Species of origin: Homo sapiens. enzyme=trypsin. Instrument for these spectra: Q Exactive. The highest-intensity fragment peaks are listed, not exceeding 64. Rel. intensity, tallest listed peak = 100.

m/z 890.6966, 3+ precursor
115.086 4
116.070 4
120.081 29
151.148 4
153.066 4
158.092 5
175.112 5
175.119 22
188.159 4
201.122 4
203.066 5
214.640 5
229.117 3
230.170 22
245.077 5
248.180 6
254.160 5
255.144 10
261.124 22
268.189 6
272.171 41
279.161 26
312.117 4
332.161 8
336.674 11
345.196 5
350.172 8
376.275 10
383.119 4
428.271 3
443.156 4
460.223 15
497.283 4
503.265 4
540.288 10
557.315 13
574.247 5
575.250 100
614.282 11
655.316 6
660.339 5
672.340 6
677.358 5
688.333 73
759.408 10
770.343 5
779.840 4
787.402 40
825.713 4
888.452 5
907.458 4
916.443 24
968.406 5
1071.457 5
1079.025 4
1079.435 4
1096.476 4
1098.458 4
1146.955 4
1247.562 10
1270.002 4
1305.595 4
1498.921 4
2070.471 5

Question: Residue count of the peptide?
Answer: 19 residues.

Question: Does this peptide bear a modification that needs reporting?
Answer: Yes, it is modified: a TMT 6/10/11-plex tag on the N-terminus, phosphorylation on S8 and phosphorylation on S12.

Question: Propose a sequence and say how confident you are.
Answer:
1. (tmt)-DDDLVEFS(ph)DLES(ph)EDDERPR [0.99]

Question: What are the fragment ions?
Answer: 120.081 -> immonium F, 158.092 -> y1-NH3, 175.119 -> y1, 201.122 -> internal DL-CO, 214.640 -> y3^2, 229.117 -> internal DL, 230.170 -> whole tag, 245.077 -> internal ED, 254.160 -> y2-H2O, 255.144 -> y2-NH3, 272.171 -> y2, 279.161 -> y4^2, 336.674 -> y5^2, 345.196 -> b1, 428.271 -> y3, 460.223 -> b2, 540.288 -> y4-NH3, 557.315 -> y4, 575.250 -> b3, 614.282 -> y10-H3PO4^2, 655.316 -> y5-NH3, 660.339 -> a4, 672.340 -> y5, 688.333 -> b4, 759.408 -> a5, 770.343 -> y6-NH3, 787.402 -> b5, 888.452 -> a6, 916.443 -> b6, 1247.562 -> b9-H3PO4

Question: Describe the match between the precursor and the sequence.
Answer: Calc. m/z 890.6947, error +2.2 ppm.

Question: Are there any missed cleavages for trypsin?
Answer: Zero.